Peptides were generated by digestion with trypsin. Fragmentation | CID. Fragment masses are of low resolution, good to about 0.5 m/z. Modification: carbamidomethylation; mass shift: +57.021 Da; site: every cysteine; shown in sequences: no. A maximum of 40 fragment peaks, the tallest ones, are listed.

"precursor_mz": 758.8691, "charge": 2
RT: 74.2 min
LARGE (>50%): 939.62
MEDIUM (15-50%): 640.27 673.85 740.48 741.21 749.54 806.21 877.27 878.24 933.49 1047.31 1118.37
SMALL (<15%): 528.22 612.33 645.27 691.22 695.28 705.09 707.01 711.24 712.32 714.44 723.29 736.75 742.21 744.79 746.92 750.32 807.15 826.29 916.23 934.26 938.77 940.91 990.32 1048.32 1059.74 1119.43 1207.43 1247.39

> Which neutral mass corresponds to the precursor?
1515.724 Da. Working: subtract the proton mass 1.00728 from the m/z, then multiply by 2.

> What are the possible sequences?
VAVEAGIADYW(+31.99)YK (very likely, 90%)

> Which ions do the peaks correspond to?
ion	m/z
y3	528.22
b7	640.27
y11++	673.85
y4	691.22
b8	711.24
b8 13C	712.32
y5	806.21
y5 13C	807.15
b9	826.29
y6	877.27
y6 13C	878.24
y7	990.32
y8	1047.31
y8 13C	1048.32
y9	1118.37
y9 13C	1119.43
b11	1207.43
y10	1247.39

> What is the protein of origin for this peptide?
Transketolase 1 (tktA, P27302), residues 609 to 621; the same sequence is also encoded elsewhere (other genes: 1).

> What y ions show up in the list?
y3, y4, y5, y6, y7, y8, y9, y10 and y11.

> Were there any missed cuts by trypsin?
There are none.